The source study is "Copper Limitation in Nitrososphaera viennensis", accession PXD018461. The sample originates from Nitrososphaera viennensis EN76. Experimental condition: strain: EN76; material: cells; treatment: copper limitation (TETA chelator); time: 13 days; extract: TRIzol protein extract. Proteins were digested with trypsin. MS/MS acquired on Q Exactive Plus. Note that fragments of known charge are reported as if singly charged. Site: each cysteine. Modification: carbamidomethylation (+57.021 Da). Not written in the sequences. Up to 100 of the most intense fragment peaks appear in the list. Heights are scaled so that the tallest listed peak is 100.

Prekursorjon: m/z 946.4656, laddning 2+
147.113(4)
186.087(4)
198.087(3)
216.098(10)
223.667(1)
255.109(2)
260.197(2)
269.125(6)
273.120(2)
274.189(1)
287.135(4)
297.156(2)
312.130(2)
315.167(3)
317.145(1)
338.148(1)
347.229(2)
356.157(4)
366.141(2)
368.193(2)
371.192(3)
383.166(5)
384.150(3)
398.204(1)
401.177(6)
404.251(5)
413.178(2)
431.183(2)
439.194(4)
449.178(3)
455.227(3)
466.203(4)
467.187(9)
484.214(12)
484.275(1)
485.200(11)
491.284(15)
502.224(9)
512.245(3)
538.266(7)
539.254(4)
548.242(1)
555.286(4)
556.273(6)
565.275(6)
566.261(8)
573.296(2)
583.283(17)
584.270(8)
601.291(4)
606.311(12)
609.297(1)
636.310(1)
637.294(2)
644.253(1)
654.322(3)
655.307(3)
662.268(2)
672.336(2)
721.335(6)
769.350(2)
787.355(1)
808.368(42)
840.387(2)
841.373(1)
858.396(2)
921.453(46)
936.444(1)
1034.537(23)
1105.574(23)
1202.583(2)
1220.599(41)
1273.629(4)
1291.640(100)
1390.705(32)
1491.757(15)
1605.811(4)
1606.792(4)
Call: AGGTNTVADAIISDDSGSIK
How sure: 0.99
Modified residues: none
Elemental formula: C77H130N22O33
Monoisotopic mass: 1890.9171 Da
Precursor mass error: -0.2 ppm
Share of listed intensity explained: 84%
Taxon: Nitrososphaera viennensis
Measured neutral mass: 1890.917 Da
Explained peaks: 147.11 (y1); 186.09 (b3); 198.09 (TN-18 internal); 216.10 (TN internal); 255.11 (GTN-18 internal); 260.20 (y2); 269.13 (b4-18); 273.12 (GTN internal); 287.14 (b4); 297.16 (NTV-18 internal); 315.17 (NTV internal); 317.15 (TNT internal); 347.23 (y3); 371.19 (ADAI internal); 383.17 (b5-18); 384.15 (b5-17); 401.18 (b5); 404.25 (y4); 484.21 (b6-18); 485.20 (b6-17); 491.28 (y5); 502.22 (b6); 573.30 (a7); 583.28 (b7-18); 584.27 (b7-17); 601.29 (b7); 606.31 (y6); 654.32 (b8-18); 655.31 (b8-17); 672.34 (b8); 721.34 (y7); 769.35 (b9-18); 787.36 (b9); 808.37 (y8); 840.39 (b10-18); 841.37 (b10-17); 858.40 (b10); 921.45 (y9); 1034.54 (y10); 1105.57 (y11); 1202.58 (y12-18); 1220.60 (y12); 1273.63 (y13-18); 1291.64 (y13); 1390.71 (y14); 1491.76 (y15); 1605.81 (y16)